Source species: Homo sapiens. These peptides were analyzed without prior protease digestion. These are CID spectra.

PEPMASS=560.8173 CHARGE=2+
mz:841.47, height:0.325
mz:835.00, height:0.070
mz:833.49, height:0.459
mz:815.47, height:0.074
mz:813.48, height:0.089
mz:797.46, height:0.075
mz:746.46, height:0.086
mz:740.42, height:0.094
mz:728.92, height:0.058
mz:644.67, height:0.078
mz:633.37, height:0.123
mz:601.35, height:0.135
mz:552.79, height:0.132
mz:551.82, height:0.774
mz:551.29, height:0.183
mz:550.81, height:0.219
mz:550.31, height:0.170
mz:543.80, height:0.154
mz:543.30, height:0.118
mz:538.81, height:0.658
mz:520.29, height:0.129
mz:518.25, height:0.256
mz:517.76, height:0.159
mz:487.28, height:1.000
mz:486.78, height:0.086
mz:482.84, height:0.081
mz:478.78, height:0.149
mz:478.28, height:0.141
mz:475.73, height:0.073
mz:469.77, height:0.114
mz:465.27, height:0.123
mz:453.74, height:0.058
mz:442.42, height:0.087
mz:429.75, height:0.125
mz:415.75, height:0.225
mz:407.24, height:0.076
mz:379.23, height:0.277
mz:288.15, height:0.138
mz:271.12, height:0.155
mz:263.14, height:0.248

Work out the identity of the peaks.
y2 +PF = 263.14 | y4 +RT = 520.29 | y5 +L = 633.37 | y6 +L = 746.46 | y7 +S = 833.49 | b2 +MR = 288.15 | b5 +SLL = 601.35 | b6^2 +R = 379.23 | b7^2 +T = 429.75 | b8^2 +P = 478.28 | y7-H2O = 815.47 | y8-NH3^2 = 486.78 | b2-NH3 = 271.12 | b6-NH3 = 740.42 | b7-NH3 = 841.47 | b8-NH3^2 = 469.77 | p-H2O^2 = 551.82 | b8^2 isotope = 478.78

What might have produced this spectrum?
1. MRSLLRTPF: high

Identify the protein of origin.
Multiple coagulation factor deficiency protein 2 (MCFD2, Q8NI22), residues 3 to 11.

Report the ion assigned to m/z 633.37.
You are looking at y5 at m/z 633.37, which corresponds to the last 5 residues (LRTPF), charge 1+.